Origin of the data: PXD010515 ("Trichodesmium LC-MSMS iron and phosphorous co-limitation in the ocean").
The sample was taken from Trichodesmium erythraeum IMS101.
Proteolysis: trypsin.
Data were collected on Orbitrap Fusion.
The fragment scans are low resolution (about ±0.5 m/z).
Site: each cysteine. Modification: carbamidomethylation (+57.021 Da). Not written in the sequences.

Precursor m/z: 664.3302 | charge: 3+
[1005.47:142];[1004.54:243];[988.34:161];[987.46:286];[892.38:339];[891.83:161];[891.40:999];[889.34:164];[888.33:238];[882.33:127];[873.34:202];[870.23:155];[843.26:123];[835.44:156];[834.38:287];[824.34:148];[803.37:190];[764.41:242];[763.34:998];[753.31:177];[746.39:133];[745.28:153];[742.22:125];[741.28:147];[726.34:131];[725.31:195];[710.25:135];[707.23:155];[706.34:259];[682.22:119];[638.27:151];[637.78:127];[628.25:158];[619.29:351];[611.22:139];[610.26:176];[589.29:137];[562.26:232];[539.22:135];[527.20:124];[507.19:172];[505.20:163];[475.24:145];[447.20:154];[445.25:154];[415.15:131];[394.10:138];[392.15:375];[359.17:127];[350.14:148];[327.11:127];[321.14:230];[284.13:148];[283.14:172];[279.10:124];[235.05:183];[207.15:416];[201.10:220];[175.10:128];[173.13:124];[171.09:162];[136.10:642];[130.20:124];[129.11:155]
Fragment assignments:
immonium Y 136.10
a2 207.15
b2 235.05
y3 321.14
b3 350.14
y4 392.15
y5 505.20
y6 562.26
y7 619.29
b5 628.25
y8 706.34
y8 isotope 707.23
b6 741.28
y9 763.34
y9 isotope 764.41
y10 834.38
y10 isotope 835.44
b7 888.33
b7 isotope 889.34
y11 891.40
b8 or y12-NH3 987.46
y12 1004.54
y12 isotope 1005.47
Putative peptide: AYDYDLFVIGAGSGGLASSK
ID confidence: very strong, 99%
Next best: -
Intensity explained: 54% | Cleavages seen: 15 of 19 | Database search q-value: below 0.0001 | Protein: Glutathione reductase (Tery_4747, Q10VM1) | Taxon: Trichodesmium erythraeum | Measured neutral mass: 1989.969 Da | Order taken from the database: A1-Y2, Y4-D5, S18-K20